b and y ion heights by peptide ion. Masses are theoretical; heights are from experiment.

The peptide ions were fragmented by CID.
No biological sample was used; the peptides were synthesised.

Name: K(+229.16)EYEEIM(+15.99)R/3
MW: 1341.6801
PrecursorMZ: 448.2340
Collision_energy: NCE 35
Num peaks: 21
175.119 17 y1
218.123 2 y3 2+
244.158 8 b2 2+
282.644 5 y4 2+
322.154 19 y2
325.689 16 b3 2+
347.165 15 y5 2+
390.210 62 b4 2+
428.697 99 y6 2+
435.238 42 y3
454.732 18 b5 2+
487.308 100 b2
493.218 3 y7 2+
511.274 22 b6 2+
564.281 58 y4
584.792 15 b7 2+
650.371 26 b3
693.324 25 y5
779.414 7 b4
856.387 7 y6
908.456 3 b5

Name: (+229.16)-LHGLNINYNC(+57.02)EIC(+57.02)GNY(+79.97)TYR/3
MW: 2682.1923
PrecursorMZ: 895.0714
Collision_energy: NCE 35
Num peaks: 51
269.171 1 b3 2+
325.713 2 b4 2+
338.182 3 y2
341.633 3 y4 2+
343.254 7 b1
382.734 9 b5 2+
398.655 1 y5 2+
427.166 1 y6 2+
439.230 15 y3
480.313 9 b2
496.298 22 b7 2+
507.181 8 y7 2+
537.335 7 b3
563.723 9 y8 2+
577.830 26 b8 2+
628.244 2 y9 2+
634.851 17 b9 2+
650.419 15 b4
682.260 16 y4
708.260 8 y10 2+
714.866 20 b10 2+
764.462 28 b5
765.281 19 y11 2+
779.388 100 b11 2+
796.303 23 y5
835.930 88 b12 2+
846.813 47 y12 2+
853.324 92 y6
877.546 90 b6
903.834 11 y13 2+
915.945 15 b13 2+
944.456 9 b14 2+
960.376 8 y14 2+
991.589 21 b7
1001.477 20 b15 2+
1013.355 49 y7
1017.398 5 y15 2+
1073.940 3 y16 2+
1102.450 6 y17 2+
1122.992 26 b16 2+
1126.439 30 y8
1154.652 23 b8
1170.980 9 y18 2+
1173.516 14 b17 2+
1255.481 24 y9
1268.695 13 b9
1415.512 9 y10
1428.726 1 b10
1529.555 9 y11
1670.852 4 b12
1692.618 2 y12

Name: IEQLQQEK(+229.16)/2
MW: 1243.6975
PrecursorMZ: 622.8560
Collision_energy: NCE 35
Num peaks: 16
243.134 10 b2
371.193 47 b3
376.276 69 y1
381.221 4 y4 2+
437.763 2 y5 2+
484.277 41 b4
501.793 67 y6 2+
505.318 79 y2
566.314 8 y7 2+
612.335 25 b5
633.377 100 y3
740.394 29 b6
761.435 84 y4
869.436 27 b7
874.520 41 y5
1002.578 8 y6

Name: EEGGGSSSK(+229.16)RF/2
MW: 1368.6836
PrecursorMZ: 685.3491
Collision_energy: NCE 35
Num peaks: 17
259.092 1 b2
373.135 1 b4
427.258 4 y5 2+
470.774 3 y6 2+
499.285 6 y7 2+
517.189 1 b6
527.796 4 y8 2+
556.307 100 y9 2+
602.810 49 b10 2+
604.221 7 b7
620.828 65 y10 2+
766.477 1 y4
853.509 3 y5
940.541 1 y6
997.563 1 y7
1048.511 3 b9
1111.606 3 y9

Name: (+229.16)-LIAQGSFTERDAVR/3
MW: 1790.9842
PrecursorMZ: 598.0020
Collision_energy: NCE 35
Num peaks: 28
175.119 7 y1
230.629 9 y4 2+
274.187 2 y2
308.680 16 y5 2+
343.254 12 b1
345.224 36 y3
423.725 1 y7 2+
456.338 13 b2
460.251 7 y4
497.259 2 y8 2+
527.375 14 b3
540.775 1 y9 2+
569.286 4 y10 2+
616.353 2 y5
633.315 2 y11 2+
655.434 8 b4
666.877 5 b10 2+
668.834 8 y12 2+
712.456 7 b5
724.391 70 b11 2+
725.376 100 y13 2+
745.395 1 y6
759.909 23 b12 2+
799.488 9 b6
809.444 37 b13 2+
946.556 2 b7
1047.604 1 b8
1176.646 5 b9

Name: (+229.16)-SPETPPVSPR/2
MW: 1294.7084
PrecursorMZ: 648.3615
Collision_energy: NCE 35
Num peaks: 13
272.172 3 y2
317.202 37 b1
359.204 3 y3
490.264 1 y9 2+
543.298 36 b3
555.325 5 y5
652.378 10 y6
753.425 38 y7
882.468 3 y8
937.519 15 b7
979.521 100 y9
1024.551 12 b8
1121.604 3 b9

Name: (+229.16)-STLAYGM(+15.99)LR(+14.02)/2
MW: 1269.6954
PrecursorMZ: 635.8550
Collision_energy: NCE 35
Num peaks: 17
189.135 18 y1
302.219 12 y2
317.202 43 b1
335.173 3 y5 2+
418.250 32 b2
449.254 2 y3
506.276 18 y4
531.334 61 b3
602.371 100 b4
669.339 36 y5
740.376 62 y6
765.434 65 b5
822.456 50 b6
853.460 37 y7
954.508 49 y8
969.491 62 b7
1082.575 74 b8